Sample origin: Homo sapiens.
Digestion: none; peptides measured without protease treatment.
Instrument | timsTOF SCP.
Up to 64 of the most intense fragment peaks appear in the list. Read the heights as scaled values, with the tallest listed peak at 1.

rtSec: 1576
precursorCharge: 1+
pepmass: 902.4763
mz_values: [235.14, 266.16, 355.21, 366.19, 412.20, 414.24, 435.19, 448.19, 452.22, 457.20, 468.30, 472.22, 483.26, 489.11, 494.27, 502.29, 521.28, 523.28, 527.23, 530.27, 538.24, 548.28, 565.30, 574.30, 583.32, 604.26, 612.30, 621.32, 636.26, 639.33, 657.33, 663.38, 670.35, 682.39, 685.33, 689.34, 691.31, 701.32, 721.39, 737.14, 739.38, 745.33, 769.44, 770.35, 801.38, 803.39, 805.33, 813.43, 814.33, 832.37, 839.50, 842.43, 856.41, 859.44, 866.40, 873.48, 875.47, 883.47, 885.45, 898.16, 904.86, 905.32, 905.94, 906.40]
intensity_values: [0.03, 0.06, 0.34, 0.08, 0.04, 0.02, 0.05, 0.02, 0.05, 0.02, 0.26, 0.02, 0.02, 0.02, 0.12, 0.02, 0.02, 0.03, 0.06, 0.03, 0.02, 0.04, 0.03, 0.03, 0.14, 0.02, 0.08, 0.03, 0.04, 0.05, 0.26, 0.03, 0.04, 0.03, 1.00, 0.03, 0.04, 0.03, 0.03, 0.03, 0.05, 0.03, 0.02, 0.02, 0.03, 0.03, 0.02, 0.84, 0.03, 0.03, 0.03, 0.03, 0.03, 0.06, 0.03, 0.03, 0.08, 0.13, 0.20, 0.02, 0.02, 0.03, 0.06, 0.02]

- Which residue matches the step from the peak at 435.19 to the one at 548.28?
  Observed difference: 113.09. Matching residue: leucine or isoleucine (L/I). Residue mass: 113.08.

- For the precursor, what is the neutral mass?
  From (m/z − 1.00728) × 1 we get 901.469 Da.

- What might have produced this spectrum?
  - YGVDLHKA (confident)

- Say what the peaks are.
  266.16 HK internal | 355.21 y(3) | 435.19 b(4) | 468.30 y(4) | 494.27 DLHK internal | 530.27 b(5)-H2O | 548.28 b(5) | 583.32 y(5) | 657.33 a(6) | 682.39 y(6) | 685.33 b(6) | 721.39 y(7)-H2O | 813.43 b(7) | 885.45 p-NH3

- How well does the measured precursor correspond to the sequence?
  Since the calculated m/z is 902.4730, the error works out to +3.6 ppm.

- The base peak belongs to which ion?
  It is b(6) at m/z 685.33: the first 6 residues (YGVDLH), charge 1+.

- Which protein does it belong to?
  Protein 4.1 (EPB41, P11171), residues 396 to 403.